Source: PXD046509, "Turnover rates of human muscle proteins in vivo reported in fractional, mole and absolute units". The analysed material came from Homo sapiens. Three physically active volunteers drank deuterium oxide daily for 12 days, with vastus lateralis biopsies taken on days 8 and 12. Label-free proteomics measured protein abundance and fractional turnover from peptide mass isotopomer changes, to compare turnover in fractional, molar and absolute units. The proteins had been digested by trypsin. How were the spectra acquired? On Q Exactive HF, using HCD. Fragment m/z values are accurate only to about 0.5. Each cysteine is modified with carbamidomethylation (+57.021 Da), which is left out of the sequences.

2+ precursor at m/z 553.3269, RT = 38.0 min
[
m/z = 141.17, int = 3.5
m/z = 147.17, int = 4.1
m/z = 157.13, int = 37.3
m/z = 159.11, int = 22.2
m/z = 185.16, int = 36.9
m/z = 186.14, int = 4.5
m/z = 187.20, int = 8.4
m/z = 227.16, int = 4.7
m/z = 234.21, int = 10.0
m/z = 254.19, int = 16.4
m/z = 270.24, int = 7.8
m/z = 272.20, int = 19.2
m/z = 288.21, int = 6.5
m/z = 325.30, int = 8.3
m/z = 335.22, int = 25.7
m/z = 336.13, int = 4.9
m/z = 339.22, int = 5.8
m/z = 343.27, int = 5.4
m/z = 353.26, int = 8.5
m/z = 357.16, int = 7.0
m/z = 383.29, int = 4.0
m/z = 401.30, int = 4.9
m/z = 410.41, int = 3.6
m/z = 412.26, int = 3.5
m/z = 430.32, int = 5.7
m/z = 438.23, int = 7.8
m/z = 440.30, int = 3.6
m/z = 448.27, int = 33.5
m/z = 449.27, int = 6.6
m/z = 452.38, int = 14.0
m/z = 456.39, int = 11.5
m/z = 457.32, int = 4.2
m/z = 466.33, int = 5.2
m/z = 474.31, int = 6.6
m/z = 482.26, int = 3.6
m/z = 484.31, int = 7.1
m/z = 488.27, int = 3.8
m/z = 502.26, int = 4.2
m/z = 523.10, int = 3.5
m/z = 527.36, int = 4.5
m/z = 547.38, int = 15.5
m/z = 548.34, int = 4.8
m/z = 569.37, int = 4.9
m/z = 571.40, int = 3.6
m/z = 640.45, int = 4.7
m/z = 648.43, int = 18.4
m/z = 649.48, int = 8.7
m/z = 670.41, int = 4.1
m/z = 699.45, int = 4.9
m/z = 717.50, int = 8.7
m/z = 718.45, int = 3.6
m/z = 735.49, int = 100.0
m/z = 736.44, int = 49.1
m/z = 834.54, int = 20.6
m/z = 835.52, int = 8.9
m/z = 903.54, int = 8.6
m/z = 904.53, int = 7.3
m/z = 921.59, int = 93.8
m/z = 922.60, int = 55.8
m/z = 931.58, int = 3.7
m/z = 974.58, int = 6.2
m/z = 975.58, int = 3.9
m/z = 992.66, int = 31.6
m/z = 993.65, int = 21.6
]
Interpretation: ALAPLRDPPR (highly likely, 90%)
Chemical formula: C49H84N16O13
Monoisotopic mass: 1104.6404 Da
Precursor mass error: -1.0 ppm
Matched intensity: 46%
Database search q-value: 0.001
Species: Homo sapiens
Neutral mass: 1104.639 Da
Explained peaks: y8 = 921.59 | y8 13C = 922.60 | a2 = 157.13 | b2 = 185.16 | b5-H2O = 448.27 | b4-H2O = 335.22 | b8 = 834.54 | y2 = 272.20 | y2-H2O = 254.19 | y8-H2O^2 = 452.38 | b8 13C = 835.52 | y8-H2O or a9 = 903.54 | b4 = 353.26 | a4 = 325.30 | y4 = 484.31 | b5-H2O 13C = 449.27 | y5 = 640.45 | b9 = 931.58